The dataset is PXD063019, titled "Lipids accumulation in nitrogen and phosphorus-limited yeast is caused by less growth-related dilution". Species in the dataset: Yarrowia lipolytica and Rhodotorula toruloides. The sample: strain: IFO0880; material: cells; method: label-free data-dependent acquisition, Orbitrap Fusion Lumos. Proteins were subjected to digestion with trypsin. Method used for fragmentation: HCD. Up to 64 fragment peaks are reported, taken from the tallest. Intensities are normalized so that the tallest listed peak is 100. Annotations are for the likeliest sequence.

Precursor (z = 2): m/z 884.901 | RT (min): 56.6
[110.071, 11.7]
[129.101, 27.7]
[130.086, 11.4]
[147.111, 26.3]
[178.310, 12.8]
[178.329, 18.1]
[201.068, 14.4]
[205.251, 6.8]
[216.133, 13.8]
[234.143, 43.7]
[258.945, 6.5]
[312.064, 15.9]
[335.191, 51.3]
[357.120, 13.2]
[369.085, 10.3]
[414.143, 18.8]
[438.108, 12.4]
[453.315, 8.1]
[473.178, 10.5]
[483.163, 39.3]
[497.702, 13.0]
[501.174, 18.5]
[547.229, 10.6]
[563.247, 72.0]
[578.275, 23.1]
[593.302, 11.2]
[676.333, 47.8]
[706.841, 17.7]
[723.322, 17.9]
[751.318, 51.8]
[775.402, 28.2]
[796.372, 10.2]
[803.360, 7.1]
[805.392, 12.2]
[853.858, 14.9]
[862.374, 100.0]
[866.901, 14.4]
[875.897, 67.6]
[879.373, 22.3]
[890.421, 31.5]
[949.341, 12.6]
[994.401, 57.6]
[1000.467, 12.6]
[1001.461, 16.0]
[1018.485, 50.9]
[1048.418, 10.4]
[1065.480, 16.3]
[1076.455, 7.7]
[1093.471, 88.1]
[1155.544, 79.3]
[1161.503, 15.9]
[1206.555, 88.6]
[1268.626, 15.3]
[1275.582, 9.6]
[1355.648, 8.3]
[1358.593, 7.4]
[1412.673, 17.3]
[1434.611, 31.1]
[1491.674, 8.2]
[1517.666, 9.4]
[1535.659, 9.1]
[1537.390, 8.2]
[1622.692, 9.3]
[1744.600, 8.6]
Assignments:
  147.11 y1
  234.14 y2
  335.19 y3
  563.25 y4
  676.33 y5
  775.40 y6
  890.42 y7
  1018.49 y8
  1155.54 y9
  578.28 y9(2+)
  1268.63 y10
  1355.65 y11
  1412.67 y12
  706.84 y12(2+)
  357.12 b2
  414.14 b3
  501.17 b4
  751.32 b6
  879.37 b7
  994.40 b8
  497.70 b8(2+)
  1093.47 b9
  1206.56 b10
  1434.61 b11
  1535.66 b12
  1622.69 b13
  129.10 y1-H2O
  130.09 y1-NH3
  216.13 y2-H2O
  1000.47 y8-H2O
  1001.46 y8-NH3
  483.16 b4-H2O
  1076.46 b9-NH3
  1517.67 b12-H2O
  201.07 a1
  473.18 a4
  723.32 a6
  1065.48 a9
  875.90 precursor-H2O(2+)
  110.07 Imm-H
Sequence: C(+125.05)QGSLHQDVLC(+125.05)TSK (0.99)
Mods: N-ethylmaleimide on C1 and N-ethylmaleimide on C11
Formula: C73H117N21O26S2
Matched intensity: 77%
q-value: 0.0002